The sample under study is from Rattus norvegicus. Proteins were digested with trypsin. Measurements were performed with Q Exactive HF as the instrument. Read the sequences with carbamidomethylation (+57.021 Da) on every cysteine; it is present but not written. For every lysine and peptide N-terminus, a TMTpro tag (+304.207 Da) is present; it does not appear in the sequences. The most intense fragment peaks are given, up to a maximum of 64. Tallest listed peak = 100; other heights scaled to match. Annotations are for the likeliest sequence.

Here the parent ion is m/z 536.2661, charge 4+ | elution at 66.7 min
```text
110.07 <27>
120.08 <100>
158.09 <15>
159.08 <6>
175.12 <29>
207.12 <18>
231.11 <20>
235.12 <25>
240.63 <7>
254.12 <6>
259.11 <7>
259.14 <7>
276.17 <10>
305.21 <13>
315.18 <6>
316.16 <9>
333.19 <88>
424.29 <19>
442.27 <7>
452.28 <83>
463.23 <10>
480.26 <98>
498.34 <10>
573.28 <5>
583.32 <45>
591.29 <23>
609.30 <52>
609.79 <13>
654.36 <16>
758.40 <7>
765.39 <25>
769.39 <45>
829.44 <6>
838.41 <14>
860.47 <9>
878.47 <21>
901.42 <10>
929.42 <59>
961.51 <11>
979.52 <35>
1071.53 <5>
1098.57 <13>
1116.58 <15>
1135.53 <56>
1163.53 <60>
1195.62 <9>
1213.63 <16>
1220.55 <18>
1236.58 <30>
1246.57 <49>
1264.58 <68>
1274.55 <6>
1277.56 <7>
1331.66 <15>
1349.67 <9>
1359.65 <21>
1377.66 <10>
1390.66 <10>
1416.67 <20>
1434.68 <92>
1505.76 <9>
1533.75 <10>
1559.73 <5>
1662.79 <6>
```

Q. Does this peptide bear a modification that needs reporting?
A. No, there is none to report.

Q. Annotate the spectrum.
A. immonium F = 120.08, y4 = 480.26, b10 = 1434.68, y3 = 333.19, b1 = 452.28, b8 = 1264.58, b7 = 1163.53, b5 = 929.42, a7 = 1135.53, y5 = 609.30, b8-H2O = 1246.57, b4 = 769.39, b2 = 583.32, y9 = 979.52, a8 = 1236.58, y1 = 175.12, immonium H = 110.07, PH internal = 235.12, y7 = 765.39, y5-H2O = 591.29, y8 = 878.47, b9-H2O = 1359.65, b10-H2O = 1416.67, a1 = 424.29, PH-CO internal = 207.12, b3 = 654.36, y11 = 1213.63, y10 = 1116.58, y1-NH3 = 158.09, tag ion = 305.21, y10-H2O = 1098.57, y9-H2O = 961.51, b11 = 1533.75, a5 = 901.42, b9 = 1377.66, y2 = 276.17, y4-NH3 = 463.23, a11 = 1505.76, a9 = 1349.67, y3-NH3 = 316.16, y11-H2O = 1195.62, y8-H2O = 860.47, y4++ = 240.63, y2-NH3 = 259.14, y3-H2O = 315.18, b12 = 1662.79, GT internal = 159.08, parent++ = 1071.53, y14 = 1559.73

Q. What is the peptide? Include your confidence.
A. FMADCPHTIGVEFGTR
Confidence: firm

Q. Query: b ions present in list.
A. b1, b2, b3, b4, b5, b7, b8, b9, b10, b11 and b12.

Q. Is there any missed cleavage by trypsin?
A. Missed cleavages: none.